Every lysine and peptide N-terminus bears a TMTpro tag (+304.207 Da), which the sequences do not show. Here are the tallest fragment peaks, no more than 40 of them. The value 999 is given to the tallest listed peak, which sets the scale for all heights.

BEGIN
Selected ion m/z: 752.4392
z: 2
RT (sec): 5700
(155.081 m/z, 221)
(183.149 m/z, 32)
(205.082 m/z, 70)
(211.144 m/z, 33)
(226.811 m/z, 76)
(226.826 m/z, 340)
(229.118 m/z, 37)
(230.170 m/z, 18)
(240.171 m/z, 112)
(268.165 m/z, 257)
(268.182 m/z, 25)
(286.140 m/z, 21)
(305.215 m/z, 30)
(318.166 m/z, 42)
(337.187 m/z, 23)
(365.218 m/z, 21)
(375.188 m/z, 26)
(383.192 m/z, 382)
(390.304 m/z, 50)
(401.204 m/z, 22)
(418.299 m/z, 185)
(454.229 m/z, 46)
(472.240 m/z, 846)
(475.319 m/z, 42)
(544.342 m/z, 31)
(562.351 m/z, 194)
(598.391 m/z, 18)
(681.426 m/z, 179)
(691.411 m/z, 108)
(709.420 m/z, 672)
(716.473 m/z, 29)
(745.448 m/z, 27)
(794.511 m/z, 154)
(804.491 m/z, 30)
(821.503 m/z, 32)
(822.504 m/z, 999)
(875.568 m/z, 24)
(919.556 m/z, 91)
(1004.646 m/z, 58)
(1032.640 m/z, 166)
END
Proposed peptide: IGSFIPIPGIDA - very strong
Mods: only the fixed ones | Chemical formula: C65[13C]7H115N13[15N]2O19 | Theoretical neutral mass: 1502.8669 Da | Precursor mass error: -2.0 ppm | Matched intensity: 87% | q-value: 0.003 | Specificity: one end was not made by the enzyme | Order not shown by the fragments: D11-A12
Marked peaks: {"y2+": 205.082, "y3+": 318.166, "y4+": 375.188, "y5+": 472.240, "b1+": 418.299, "b2+": 475.319, "b3+": 562.351, "b4+": 709.420, "b5+": 822.504, "b6+": 919.556, "b7+": 1032.640, "y5-H2O+": 454.229, "b3-H2O+": 544.342, "b4-H2O+": 691.411, "b5-H2O+": 804.491, "a1+": 390.304, "a4+": 681.426, "a5+": 794.511, "a7+": 1004.646, "PG internal": 155.081, "IP-CO internal": 183.149, "IP internal": 211.144, "ID internal": 229.118, "IPG internal": 268.165, "GID internal": 286.140, "PIPG internal": 365.218, "PGID internal": 383.192, "whole tag": 305.215}

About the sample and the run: The digesting enzyme was trypsin. Note that the instrument was Orbitrap Fusion Lumos.